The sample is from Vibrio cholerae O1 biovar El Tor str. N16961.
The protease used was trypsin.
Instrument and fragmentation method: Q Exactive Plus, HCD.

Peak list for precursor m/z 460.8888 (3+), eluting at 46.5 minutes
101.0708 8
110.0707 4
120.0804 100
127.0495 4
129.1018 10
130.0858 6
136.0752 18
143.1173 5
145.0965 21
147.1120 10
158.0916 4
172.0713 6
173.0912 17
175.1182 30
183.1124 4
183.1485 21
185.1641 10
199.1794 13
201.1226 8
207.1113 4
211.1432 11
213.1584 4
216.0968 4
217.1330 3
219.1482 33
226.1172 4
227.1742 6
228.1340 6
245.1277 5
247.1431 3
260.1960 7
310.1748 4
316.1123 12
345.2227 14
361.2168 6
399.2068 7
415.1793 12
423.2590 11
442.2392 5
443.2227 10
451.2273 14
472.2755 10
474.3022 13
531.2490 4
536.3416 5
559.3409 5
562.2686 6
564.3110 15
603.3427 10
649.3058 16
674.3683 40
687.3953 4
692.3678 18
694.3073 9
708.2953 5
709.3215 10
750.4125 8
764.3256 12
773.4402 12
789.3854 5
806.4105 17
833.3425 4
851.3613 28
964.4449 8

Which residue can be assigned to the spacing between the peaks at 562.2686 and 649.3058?
It works out to 87.0372, which fits serine (S) (residue mass 87.0320).

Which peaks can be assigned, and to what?
immonium H (110.0707); immonium F (120.0804); immonium Y (136.0752); a2 (145.0965); y1-NH3 (158.0916); b2 (173.0912); y1 (175.1182); y3 (399.2068); y9^2 (531.2490); y4 (562.2686); y5 (649.3058); y6 (764.3256); y7-H2O (833.3425); y7 (851.3613); y8 (964.4449)

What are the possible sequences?
TAFPLSN[+0.9840]SYSHR [secure]

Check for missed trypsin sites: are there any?
Zero.

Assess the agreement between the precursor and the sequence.
The expected m/z is 460.8896, making the error -1.7 ppm.

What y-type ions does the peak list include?
y1, y3, y4, y5, y6, y7, y8 and y9.

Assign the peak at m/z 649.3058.
What appears at m/z 649.3058 is y5, namely the last 5 residues (SYSHR), charge 1+.